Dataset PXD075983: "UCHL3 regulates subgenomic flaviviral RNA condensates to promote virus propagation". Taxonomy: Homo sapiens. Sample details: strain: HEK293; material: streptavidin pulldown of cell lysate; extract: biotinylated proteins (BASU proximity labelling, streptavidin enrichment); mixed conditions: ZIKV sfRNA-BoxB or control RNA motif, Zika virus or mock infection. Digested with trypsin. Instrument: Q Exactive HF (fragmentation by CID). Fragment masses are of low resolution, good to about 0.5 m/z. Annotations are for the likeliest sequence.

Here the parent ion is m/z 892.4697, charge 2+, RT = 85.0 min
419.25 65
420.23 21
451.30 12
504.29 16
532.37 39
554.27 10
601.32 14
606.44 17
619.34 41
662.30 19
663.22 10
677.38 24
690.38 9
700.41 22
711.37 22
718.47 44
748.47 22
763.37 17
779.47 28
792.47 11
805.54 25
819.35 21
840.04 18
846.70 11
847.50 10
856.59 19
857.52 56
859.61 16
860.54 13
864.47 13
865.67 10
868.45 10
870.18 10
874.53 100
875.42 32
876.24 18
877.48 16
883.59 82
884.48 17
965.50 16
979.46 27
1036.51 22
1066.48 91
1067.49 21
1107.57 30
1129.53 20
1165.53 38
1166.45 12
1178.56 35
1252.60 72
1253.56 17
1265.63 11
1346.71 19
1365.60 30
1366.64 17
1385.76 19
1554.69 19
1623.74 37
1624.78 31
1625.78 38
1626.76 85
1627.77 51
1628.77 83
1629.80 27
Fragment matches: b1 at 419.25; y4 at 420.23; a2 at 504.29; b2 at 532.37; b3-H2O at 601.32; y6 at 606.44; b3 at 619.34; y7 at 677.38; a4 at 690.38; b4-H2O at 700.41; b4 at 718.47; y8 at 748.47; b5 at 805.54; y9 at 819.35; parent-H2O++ at 883.59; b6 at 965.50; y10 at 979.46; b7 at 1036.51; y11 at 1066.48; y11 isotope at 1067.49; b8 at 1107.57; y12 at 1165.53; y12 isotope at 1166.45; b9 at 1178.56; y13 at 1252.60; y13 isotope at 1253.56; b10 at 1265.63; b11-H2O at 1346.71; y14 at 1365.60; y14 isotope at 1366.64
Ranking:
1. [TMTpro]-NLSVSC[Carbamidomethyl]AAASVASSR [99%]
Monoisotopic mass: 1782.9219 Da | Share of listed intensity explained: 50% | Backbone bonds with an ion: 11 of 14 | Organism: Homo sapiens | Measured neutral mass: 1782.925 Da | Order not shown by the fragments: A12-R15